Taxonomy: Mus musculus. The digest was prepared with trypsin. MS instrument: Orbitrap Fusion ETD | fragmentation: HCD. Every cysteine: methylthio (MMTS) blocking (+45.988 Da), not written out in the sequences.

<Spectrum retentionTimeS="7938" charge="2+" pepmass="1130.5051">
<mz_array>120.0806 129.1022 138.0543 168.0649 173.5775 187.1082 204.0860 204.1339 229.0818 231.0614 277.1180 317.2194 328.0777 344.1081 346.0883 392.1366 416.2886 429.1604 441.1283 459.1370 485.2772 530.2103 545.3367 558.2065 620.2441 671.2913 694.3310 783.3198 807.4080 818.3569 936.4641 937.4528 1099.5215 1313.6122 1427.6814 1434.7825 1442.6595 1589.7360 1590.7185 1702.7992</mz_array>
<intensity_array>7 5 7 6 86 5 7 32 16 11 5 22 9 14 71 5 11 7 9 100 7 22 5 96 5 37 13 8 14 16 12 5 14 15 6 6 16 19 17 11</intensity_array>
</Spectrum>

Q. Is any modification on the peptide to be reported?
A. Yes. To be listed: acetylation on the N-terminus.

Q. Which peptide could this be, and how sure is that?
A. [Acetyl]-ADDDVLFEDVYELCEVIGK
P(correct): 99%
Competing matches: n/a

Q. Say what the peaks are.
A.
  204.1339 y2 +GK
  317.2194 y3 +I
  416.2886 y4 +V
  545.3367 y5 +E
  694.3310 y6 +C
  807.4080 y7 +L
  936.4641 y8 +E
  1099.5215 y9 +Y
  1313.6122 y11 +DV
  1442.6595 y12 +E
  1589.7360 y13 +F
  1702.7992 y14 +L
  229.0818 b2 +[Acetyl]-AD
  344.1081 b3 +D
  459.1370 b4 +D
  558.2065 b5 +V
  671.2913 b6 +L
  818.3569 b7 +F
  129.1022 y1-H2O
  187.1082 y2-NH3
  441.1283 b4-H2O
  530.2103 a5
  231.0614 internal DD
  277.1180 internal FE
  346.0883 internal DDD
  120.0806 imm. F

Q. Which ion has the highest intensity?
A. The peak at m/z 459.1370 comes from b4, that is, the first 4 residues (ADDD), charge 1+.

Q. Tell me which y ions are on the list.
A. y2, y3, y4, y5, y6, y7, y8, y9, y11, y12, y13 and y14.

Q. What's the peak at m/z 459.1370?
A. m/z 459.1370 is labelled b4, which refers to the first 4 residues (ADDD), charge 1+.

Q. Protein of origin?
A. Peripheral plasma membrane protein CASK (Cask, O70589), residues 2 to 20.